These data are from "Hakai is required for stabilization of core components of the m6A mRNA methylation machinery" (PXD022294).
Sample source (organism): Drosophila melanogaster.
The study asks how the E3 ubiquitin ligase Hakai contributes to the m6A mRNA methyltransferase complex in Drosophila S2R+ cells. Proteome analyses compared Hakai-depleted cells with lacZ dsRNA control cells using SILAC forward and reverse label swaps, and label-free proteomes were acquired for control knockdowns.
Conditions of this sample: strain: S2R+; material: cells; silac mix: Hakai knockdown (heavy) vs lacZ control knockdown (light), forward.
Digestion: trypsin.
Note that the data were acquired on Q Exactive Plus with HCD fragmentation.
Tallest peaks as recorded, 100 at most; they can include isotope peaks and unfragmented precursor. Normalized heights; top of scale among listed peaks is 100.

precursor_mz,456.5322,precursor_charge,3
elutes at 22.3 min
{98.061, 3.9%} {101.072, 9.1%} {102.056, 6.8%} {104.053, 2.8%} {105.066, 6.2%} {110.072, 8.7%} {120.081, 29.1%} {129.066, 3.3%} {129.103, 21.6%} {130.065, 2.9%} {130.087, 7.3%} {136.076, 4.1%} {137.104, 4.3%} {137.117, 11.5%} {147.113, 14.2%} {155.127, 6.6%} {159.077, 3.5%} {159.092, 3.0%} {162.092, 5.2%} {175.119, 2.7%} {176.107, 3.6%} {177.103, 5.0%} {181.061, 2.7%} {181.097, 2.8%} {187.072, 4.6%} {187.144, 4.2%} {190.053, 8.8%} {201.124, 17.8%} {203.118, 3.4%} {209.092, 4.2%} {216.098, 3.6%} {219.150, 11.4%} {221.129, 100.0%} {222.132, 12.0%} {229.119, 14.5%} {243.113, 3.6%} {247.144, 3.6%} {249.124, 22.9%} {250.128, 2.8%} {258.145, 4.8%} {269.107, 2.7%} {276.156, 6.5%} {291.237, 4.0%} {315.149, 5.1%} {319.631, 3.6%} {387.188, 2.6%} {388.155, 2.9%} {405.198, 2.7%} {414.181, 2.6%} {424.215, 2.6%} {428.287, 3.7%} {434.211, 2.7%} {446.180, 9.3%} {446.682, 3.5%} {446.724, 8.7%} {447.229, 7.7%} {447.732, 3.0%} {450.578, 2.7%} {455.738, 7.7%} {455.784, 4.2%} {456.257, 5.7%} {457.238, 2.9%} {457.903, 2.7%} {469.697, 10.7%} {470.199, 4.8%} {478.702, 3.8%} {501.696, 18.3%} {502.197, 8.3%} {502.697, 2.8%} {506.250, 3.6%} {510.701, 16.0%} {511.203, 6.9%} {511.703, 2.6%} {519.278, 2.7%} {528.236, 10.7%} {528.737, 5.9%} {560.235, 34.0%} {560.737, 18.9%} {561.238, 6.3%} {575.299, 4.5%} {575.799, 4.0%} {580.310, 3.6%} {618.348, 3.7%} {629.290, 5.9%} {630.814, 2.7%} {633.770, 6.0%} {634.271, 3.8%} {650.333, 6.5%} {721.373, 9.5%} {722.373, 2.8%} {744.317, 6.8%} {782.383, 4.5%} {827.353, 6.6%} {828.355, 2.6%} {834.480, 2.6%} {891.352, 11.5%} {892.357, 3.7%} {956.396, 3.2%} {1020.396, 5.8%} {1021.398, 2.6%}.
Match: TFVEM(ox)DSHEEK
Probability correct: 0.99
Runners-up: none found
Modifications: oxidation on M5
Calculated mass: 1366.5711 Da
Precursor mass error: +2.7 ppm
Bonds covered: 9 of 10
Precursor neutral mass: 1366.575 Da
Residues the ladder does not order: S7-H8
Matched peaks:
- 102.056: immonium E
- 104.053: immonium M
- 110.072: immonium H
- 120.081: immonium F
- 129.103: y1-18
- 130.087: y1-17
- 147.113: y1
- 201.124: internal VE-28
- 219.150: internal FV-28
- 221.129: a2
- 222.132: a2 iso1
- 229.119: internal VE
- 247.144: internal FV
- 249.124: b2
- 250.128: b2 iso1
- 258.145: y2-18
- 276.156: y2
- 315.149: y5^2
- 387.188: y3-18
- 405.198: y3
- 414.181: y7-64^2
- 446.180: y7^2
- 446.682: y7^2 iso1
- 478.702: y8-64^2
- 501.696: y8-18^2
- 502.197: y8-18^2 iso1
- 502.697: y8-18^2 iso2
- 510.701: y8^2
- 511.203: y8^2 iso1
- 511.703: y8^2 iso2
- 528.236: y9-64^2
- 528.737: y9-64^2 iso1
- 560.235: y9^2
- 560.737: y9^2 iso1
- 561.238: y9^2 iso2
- 629.290: y5
- 633.770: y10^2
- 634.271: y10^2 iso1
- 744.317: y6
- 827.353: y7-64
- 828.355: y7-64 iso1
- 891.352: y7
- 892.357: y7 iso1
- 956.396: y8-64
- 1020.396: y8
- 1021.398: y8 iso1